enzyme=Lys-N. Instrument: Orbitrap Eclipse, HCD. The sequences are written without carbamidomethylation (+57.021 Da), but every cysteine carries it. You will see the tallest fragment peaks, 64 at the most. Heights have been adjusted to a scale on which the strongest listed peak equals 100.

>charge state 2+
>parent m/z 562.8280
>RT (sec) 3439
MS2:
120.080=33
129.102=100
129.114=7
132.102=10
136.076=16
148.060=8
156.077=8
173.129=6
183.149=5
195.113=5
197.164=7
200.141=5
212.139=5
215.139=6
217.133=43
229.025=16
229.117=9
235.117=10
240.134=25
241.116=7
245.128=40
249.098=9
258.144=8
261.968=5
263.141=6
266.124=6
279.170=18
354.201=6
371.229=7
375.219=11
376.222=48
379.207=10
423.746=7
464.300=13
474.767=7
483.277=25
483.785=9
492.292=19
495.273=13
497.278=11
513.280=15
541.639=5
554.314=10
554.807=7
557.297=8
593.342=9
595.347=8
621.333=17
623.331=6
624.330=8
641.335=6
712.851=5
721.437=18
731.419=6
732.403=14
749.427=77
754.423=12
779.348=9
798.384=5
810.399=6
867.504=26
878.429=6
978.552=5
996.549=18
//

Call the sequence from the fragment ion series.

The precursor at m/z 562.8280, charge 2+, has a neutral mass of 1123.641 Da.

Reading the y ions from the C-terminus, with water plus a proton (19.018) as the start:
y1 132.102: +113.084 = L/I
y2 279.170: +147.068 = F
y3 376.222: +97.052 = P
y4 513.280: +137.058 = H
y5 641.335: +128.055 = Q
y6 754.423: +113.088 = L/I
y7 867.504: +113.081 = L/I
y8 996.549: +129.045 = E
Final y -> MH+: 128.10 = K

From the N-terminus, the b series, with one proton (1.007) as its origin:
b2 258.144: +257.137 = a gap that fits E + K, or R + T (order open)
b3 371.229: +113.085 = L/I
b? 749.427: +378.198 = unidentified residues
Remaining mass between the last b ion and MH+ - H2O: 357.21 = unidentified residues

KELLQHPFL matches; calculated mass 1123.639 Da. Caveat: nothing in these steps tells L from I.

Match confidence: firm
Matched peaks:
120.080 immonium F
132.102 y_1
217.133 int PF-CO
235.117 int HP
240.134 b_2-H2O
241.116 b_2-NH3
245.128 int PF
258.144 b_2
266.124 int QH
279.170 y_2
354.201 b_3-NH3
371.229 b_3
375.219 b_6^2
376.222 y_3
379.207 int LQH
423.746 b_7^2
492.292 int LLQH
495.273 y_4-H2O
497.278 b_8^2
513.280 y_4
554.314 precursor-NH3^2
595.347 b_5-NH3
641.335 y_5
721.437 a_6
731.419 b_6-H2O
732.403 b_6-NH3
749.427 b_6
754.423 y_6
867.504 y_7
996.549 y_8